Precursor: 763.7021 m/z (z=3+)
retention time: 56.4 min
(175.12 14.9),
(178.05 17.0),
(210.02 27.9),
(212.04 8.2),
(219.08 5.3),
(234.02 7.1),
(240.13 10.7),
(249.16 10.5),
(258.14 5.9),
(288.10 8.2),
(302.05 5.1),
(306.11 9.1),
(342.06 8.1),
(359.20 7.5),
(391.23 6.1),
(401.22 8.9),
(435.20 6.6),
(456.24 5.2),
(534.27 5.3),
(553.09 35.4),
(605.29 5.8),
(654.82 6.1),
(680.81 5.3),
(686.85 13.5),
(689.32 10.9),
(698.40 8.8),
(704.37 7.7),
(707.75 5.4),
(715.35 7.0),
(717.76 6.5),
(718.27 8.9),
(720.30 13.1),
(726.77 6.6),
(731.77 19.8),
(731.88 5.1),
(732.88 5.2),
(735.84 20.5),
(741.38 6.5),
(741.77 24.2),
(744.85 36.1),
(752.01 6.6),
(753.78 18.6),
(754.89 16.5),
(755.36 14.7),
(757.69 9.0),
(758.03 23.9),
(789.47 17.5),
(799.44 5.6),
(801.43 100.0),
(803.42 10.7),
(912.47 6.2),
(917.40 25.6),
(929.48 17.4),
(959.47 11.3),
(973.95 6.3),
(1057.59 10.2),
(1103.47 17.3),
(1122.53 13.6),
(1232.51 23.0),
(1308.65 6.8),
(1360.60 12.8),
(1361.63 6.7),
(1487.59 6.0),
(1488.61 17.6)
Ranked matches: {"ARNSGTQSDGEEKQPGLVMER": 0.99}
Formula: C91H153N31O36S
Monoisotopic mass: 2288.0815 Da
Error: +1.3 ppm
Bond coverage: 10 of 20
Species: Homo sapiens
Explained peaks: 175.12 (y1) | 240.13 (internal EK-H2O) | 258.14 (internal EK) | 401.22 (y7++) | 435.20 (y3) | 456.24 (y8-H2O++) | 534.27 (y4) | 680.81 (b13++) | 686.85 (y12++) | 704.37 (y6) | 715.35 (b7) | 735.84 (b14-H2O++) | 744.85 (b14++) | 757.69 (precursor-H2O+++) | 758.03 (precursor-NH3+++) | 801.43 (y7) | 912.47 (y8-NH3) | 917.40 (b9) | 929.48 (y8) | 1057.59 (y9) | 1103.47 (b11) | 1232.51 (b12) | 1360.60 (b13)

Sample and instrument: The study covers Homo sapiens and Mus musculus. Protease used: trypsin. Instrument | Q Exactive.